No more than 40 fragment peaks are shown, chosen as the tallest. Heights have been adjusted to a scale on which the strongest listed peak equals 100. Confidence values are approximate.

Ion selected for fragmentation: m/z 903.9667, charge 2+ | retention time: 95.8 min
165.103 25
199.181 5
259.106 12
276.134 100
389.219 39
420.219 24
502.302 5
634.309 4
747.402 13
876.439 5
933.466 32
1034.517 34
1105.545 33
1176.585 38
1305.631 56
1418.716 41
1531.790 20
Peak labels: {"y4+": 420.219, "y6+": 634.309, "y7+": 747.402, "y8+": 876.439, "y9+": 933.466, "y10+": 1034.517, "y11+": 1105.545, "y12+": 1176.585, "y13+": 1305.631, "y14+": 1418.716, "y15+": 1531.790, "b2+": 276.134, "b3+": 389.219, "b4+": 502.302, "b2-NH3+": 259.106}
Possible identities:
  FQIIEAATGEIVDSSAR 99%
Chemical formula: C78H127N21O28
Calculated mass: 1805.9159 Da
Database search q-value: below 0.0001
Neutral mass: 1805.919 Da

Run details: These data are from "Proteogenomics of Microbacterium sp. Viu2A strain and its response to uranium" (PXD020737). Biological source: Microbacterium sp. Proteins separated briefly by SDS-PAGE, excised as polyacrylamide bands, trypsin-digested; peptides analysed by nanoLC-MS/MS on a Q Exactive HF with a 180-min gradient. Sample conditions: strain: Viu2A. The digestion used trypsin. Which instrument? Q Exactive HF.